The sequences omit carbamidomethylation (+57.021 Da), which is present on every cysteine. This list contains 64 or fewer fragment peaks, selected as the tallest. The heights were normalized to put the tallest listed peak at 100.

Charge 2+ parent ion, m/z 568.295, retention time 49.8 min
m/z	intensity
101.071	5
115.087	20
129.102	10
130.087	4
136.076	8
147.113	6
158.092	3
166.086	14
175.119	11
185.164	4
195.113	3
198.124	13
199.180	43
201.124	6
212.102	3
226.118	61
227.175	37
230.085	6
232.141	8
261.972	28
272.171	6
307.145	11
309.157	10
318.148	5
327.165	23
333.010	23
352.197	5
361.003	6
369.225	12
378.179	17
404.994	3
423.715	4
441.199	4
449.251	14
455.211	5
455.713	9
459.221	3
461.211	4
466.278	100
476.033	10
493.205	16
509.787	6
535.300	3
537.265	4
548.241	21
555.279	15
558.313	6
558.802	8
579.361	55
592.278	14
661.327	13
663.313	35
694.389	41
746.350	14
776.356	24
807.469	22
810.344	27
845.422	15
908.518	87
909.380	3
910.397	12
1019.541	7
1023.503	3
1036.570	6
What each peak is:
ion	m/z
a2	199.180
b2	227.175
y6	663.313
y7	810.344
y3	378.179
y4	493.205
y8-CH4SO	845.422
y5	592.278
y7-CH4SO	746.350
y2	307.145
y1-H2O	129.102
y1	147.113
internal VM(ox)A	318.148
y8 2+	455.211
y1-NH3	130.087
Rank 1: LLVM(ox)AVDACK, near certain
PTMs: oxidation on M4
Formula: C48H86N12O15S2
Share of listed intensity explained: 25%
Cleavages seen: 8 of 9
From protein: Dynein, axonemal, heavy chain 3, isoform D (Dnah3, Q9VZ77)
Residues: 2540-2549
Order not fixed by the main ion series: none

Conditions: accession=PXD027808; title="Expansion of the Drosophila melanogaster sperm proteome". Origin (species): Drosophila melanogaster. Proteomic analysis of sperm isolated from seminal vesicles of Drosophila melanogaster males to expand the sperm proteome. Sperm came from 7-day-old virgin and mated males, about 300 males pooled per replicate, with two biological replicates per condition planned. Sample details: strain: w1118; material: sperm from seminal vesicles; time: 7 days old; medium: cornmeal medium. The sample was digested using trypsin. MS used: Q Exactive.